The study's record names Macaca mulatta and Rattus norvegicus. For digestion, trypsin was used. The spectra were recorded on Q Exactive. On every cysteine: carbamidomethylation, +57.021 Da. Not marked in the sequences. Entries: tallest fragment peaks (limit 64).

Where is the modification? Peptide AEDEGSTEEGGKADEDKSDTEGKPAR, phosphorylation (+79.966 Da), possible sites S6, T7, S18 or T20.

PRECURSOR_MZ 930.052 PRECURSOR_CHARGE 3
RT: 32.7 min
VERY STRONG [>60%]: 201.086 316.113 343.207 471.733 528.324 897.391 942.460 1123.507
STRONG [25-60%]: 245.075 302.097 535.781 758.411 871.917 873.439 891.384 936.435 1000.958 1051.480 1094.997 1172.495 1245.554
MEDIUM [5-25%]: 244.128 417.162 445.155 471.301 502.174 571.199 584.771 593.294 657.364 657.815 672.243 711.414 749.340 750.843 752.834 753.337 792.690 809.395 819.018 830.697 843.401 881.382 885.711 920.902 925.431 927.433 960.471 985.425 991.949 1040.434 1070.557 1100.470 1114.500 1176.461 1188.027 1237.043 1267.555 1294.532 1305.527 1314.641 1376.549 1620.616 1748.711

With the modification at S18, the peptide reads AEDEGSTEEGGKADEDKS[Phospho]DTEGKPAR. y7 at 758.411 and y8 at 873.439 can be matched with the modification on S18, but not with it on T20. S18 accounts for y17²⁺ at 920.902, b14 at 1376.549 and b16 at 1620.616, which T7 cannot do. Putting the modification on S18 matches y17²⁺ at 920.902, b14 at 1376.549 and b16 at 1620.616; putting it on S6 does not.

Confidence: very high
Peaks accounted for: b2 at 201.086; int(DK) at 244.128; int(ED) at 245.075; int(DEG) at 302.097; b3 at 316.113; y3 at 343.207; a4 at 417.162; b4 at 445.155; y4 at 471.301; y9-H3PO4²⁺ at 471.733; b5 at 502.174; y5 at 528.324; y10-H3PO4²⁺ at 535.781; b6-H2O at 571.199; y10²⁺ at 584.771; y11-H3PO4²⁺ at 593.294; y6 at 657.364; y12-H3PO4²⁺ at 657.815; b7-H2O at 672.243; y14-H3PO4²⁺ at 750.843; y7 at 758.411; y16-H3PO4²⁺ at 843.401; y17-H3PO4²⁺ at 871.917; y8 at 873.439; precursor-H3PO4³⁺ at 897.391; y17²⁺ at 920.902; y18-H3PO4²⁺ at 936.435; y9-H3PO4 at 942.460; y18²⁺ at 985.425; y19-H3PO4²⁺ at 1000.958; y9 at 1040.434; y20-H3PO4²⁺ at 1051.480; y10-H3PO4 at 1070.557; y21-H3PO4²⁺ at 1094.997; y20²⁺ at 1100.470; y22-H3PO4²⁺ at 1123.507; y22²⁺ at 1172.495; y23-H3PO4²⁺ at 1188.027; y24-H3PO4²⁺ at 1245.554; y24²⁺ at 1294.532; b14 at 1376.549; b16 at 1620.616; b17 at 1748.711